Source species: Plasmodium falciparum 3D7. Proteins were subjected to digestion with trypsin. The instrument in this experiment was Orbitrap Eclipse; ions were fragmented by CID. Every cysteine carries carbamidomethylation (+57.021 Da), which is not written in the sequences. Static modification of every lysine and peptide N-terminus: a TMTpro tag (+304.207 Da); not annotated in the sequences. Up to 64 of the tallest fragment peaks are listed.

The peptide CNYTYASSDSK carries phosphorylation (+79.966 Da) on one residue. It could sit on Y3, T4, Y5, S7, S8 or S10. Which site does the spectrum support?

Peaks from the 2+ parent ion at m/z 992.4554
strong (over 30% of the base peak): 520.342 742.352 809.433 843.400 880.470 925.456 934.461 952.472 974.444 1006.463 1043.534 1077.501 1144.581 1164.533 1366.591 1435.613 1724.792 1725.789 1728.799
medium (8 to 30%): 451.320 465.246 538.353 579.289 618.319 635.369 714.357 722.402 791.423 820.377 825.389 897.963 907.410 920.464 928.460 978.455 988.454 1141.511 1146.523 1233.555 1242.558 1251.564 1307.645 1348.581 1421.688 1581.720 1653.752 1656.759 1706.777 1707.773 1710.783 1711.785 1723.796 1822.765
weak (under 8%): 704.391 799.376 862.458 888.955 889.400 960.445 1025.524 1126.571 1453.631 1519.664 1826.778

When tested against y2+ at 618.319, b8+ at 1251.564 and b9+ at 1366.591, the placement at S10 holds and the placement at S8 does not. y2+ at 618.319, b7+ at 1164.533 and b9+ at 1366.591 can be matched with the modification on S10, but not with it on S7. ion(s): b5+ at 1006.463, b6+ at 1077.501 and b9+ at 1366.591 | fits: S10 | does not fit: Y5. The peptide is CNYTYASSDS[Phospho]K; the site is S10.

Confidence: almost certain
Labelled peaks: y1+ 451.32, y2+ 618.32, y4+ 820.38, y5+ 907.41, y6+ 978.46, y7+ 1141.51, y8+ 1242.56, y10+ 1519.66, b1+ 465.25, b2+ 579.29, b3+ 742.35, b4+ 843.40, b5+ 1006.46, b6+ 1077.50, b7+ 1164.53, b8+ 1251.56, b9+ 1366.59, y2-H3PO4+ 520.34, y3-H3PO4+ 635.37, y4-H3PO4+ 722.40, y5-H3PO4+ 809.43, y5-H2O+ 889.40, y6-H3PO4+ 880.47, y6-H2O+ 960.45, y7-H3PO4+ 1043.53, y8-H3PO4+ 1144.58, y9-H3PO4+ 1307.65, y10-H3PO4+ 1421.69, b4-H2O+ 825.39, b5-H2O+ 988.45, b7-H2O+ 1146.52, b8-H2O+ 1233.56, b9-H2O+ 1348.58, b10-H3PO4+ 1435.61, a3+ 714.36